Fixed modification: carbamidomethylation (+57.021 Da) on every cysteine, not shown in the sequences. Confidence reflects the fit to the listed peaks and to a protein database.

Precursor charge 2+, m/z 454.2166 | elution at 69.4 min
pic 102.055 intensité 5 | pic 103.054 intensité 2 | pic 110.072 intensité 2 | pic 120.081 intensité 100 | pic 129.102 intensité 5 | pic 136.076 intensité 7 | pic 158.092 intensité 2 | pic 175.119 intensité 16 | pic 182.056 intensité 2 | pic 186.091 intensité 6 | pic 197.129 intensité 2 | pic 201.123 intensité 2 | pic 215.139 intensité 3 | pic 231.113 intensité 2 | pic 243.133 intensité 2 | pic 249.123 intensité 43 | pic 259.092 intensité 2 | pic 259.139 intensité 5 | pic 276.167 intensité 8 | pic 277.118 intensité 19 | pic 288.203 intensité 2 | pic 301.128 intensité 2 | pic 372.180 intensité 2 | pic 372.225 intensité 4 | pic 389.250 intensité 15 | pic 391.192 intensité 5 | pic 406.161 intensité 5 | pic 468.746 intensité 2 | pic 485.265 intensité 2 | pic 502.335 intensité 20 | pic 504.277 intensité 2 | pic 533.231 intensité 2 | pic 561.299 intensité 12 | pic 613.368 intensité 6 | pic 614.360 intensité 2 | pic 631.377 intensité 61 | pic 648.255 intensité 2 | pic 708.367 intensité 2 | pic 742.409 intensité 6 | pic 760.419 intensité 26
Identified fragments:
m/z 102.055: E immonium
m/z 120.081: F immonium
m/z 158.092: y1-NH3
m/z 175.119: y1
m/z 182.056: b2-H2O
m/z 391.192: y3
m/z 504.277: y4
m/z 561.299: y5
m/z 708.367: y6
Peptide: (+27.99)-NGFGISER
Conf.: likely, 70%

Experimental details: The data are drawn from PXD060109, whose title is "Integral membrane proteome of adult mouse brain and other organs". The biological source of the sample is Mus musculus. Sample conditions: genotype: wild type; material: skeletal muscle; extract: integral membrane fraction (carbonate-extracted); time: adult. Digestion enzyme: trypsin.